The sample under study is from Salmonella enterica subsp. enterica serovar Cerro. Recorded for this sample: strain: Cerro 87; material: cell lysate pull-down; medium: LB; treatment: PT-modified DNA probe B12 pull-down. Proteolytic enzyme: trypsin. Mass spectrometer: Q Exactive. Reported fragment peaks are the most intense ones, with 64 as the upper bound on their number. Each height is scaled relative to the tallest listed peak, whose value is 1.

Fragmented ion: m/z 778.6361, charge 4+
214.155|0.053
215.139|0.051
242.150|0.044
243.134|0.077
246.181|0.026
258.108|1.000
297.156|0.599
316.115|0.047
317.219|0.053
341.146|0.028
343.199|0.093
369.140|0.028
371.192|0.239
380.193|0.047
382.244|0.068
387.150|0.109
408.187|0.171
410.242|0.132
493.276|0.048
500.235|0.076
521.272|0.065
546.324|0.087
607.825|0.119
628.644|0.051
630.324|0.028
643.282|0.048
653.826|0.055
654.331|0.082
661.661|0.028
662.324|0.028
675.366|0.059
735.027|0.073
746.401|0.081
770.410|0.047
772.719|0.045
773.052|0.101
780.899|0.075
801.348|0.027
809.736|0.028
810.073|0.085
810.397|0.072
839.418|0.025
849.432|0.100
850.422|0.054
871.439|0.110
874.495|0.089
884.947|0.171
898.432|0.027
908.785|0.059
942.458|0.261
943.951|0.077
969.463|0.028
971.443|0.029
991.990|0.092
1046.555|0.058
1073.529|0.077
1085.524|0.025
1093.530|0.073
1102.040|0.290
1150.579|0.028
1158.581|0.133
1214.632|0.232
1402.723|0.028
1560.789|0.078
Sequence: DAAIEPAQIGYVN[+0.9840]AHGTSTPAGDKAETQAVK
Reliability: near certain, 99%
Other contenders: none in contention
Modifications: deamidation on N13 | Elemental formula: C133H211N37O49 | Calculated monoisotopic mass: 3110.5156 Da | Precursor error: -0.1 ppm | Cleavages seen: 20 of 30 | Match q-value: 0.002 | Precursor neutral mass: 3110.515 Da
Explained peaks:
214.155: int. QI-CO
215.139: int. IE-CO
242.150: int. QI
243.134: int. IE
246.181: y2
258.108: b3
297.156: int. PAQ
317.219: y3
341.146: int. PAGD
343.199: a4
371.192: b4
410.242: int. PAQI
500.235: b5
546.324: y5
607.825: y12++
628.644: y19+++
630.324: int. PAQIGY
661.661: y20+++
675.366: y6
735.027: y22+++
746.401: y7
772.719: y23+++
773.052: y23+++ isotope
780.899: y16++
849.432: y17++
871.439: y26+++
874.495: y8
884.947: y18++
942.458: y19++
991.990: y20++
1046.555: y10
1073.529: y21++
1093.530: y22-NH3++
1102.040: y22++
1158.581: y23++
1214.632: y12
1402.723: y14
1560.789: y16